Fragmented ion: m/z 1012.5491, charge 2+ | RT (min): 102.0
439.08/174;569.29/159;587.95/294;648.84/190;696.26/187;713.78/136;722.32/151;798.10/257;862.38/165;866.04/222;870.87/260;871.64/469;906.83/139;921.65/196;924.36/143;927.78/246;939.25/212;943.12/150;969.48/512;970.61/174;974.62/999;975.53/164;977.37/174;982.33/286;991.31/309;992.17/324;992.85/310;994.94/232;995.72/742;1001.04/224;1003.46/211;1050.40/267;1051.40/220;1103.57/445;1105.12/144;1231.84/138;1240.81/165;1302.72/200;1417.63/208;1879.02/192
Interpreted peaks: 974.62 y7; 1103.57 y8 +E; 1231.84 y9 +Q; 1302.72 y10 +A; 1417.63 y11 +D; 870.87 y14++ +PLL; 927.78 y15++ +L; 977.37 y16++ +V; 722.32 b7; 921.65 b9 +AQ; 1050.40 b10 +E; 1003.46 prec-H2O++; 975.53 y7 13C; 1051.40 b10 13C
ID: AVLPLLDAQEPC[Carbamidomethyl]YLLFR[Label:13C(6)] - confident, 99%
Formula: C88[13C]6H148N22O25S | Calculated mass: 2023.0908 Da | Mass error: -3.5 ppm | Matched intensity: 37% | Backbone bonds with an ion: 8 of 16 | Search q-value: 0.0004 | Measured neutral mass: 2023.084 Da | Stretches of unproven order: P4-L6, P11-R17

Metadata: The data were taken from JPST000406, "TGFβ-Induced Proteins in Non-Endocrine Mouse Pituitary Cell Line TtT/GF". Derived from Mus musculus. Sample conditions: strain: TtT/GF; material: cultured cells; silac mix: vehicle (light) and TGFβ (heavy); fraction: fraction 4. Protease: trypsin. The instrument was LTQ Orbitrap. Expect fragment mass errors of up to 0.5 m/z.